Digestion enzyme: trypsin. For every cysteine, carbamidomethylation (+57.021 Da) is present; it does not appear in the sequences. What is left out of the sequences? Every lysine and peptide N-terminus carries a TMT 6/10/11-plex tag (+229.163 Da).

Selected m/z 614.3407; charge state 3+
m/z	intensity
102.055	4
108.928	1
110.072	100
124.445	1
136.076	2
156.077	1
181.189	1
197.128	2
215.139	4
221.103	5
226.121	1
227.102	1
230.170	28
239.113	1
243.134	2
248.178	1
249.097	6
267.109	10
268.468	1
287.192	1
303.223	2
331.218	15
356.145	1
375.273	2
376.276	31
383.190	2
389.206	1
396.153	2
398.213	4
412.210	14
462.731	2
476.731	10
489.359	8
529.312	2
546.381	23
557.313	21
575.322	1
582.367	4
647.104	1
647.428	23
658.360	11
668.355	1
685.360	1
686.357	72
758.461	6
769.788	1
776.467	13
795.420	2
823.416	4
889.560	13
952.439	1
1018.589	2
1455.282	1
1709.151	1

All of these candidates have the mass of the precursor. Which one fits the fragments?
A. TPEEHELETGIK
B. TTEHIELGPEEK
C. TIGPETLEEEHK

TPEEHELETGIK, listed as A.

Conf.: confident
Ions assigned:
ion	m/z
Imm-E	102.055
Imm-H	110.072
internal EL-CO	215.139
internal PE	227.102
intact tag	230.170
internal EH-CO	239.113
internal EL	243.134
internal EH-H2O	249.097
internal EH	267.109
a1	303.223
b1	331.218
internal PEE	356.145
y1	376.276
internal EEH	396.153
b5++	412.210
b6++	476.731
y2	489.359
a3	529.312
y3	546.381
b3	557.313
y4	647.428
a4	658.360
b4	686.357
y5-H2O	758.461
y5	776.467
a5	795.420
b5	823.416
y6	889.560
y7	1018.589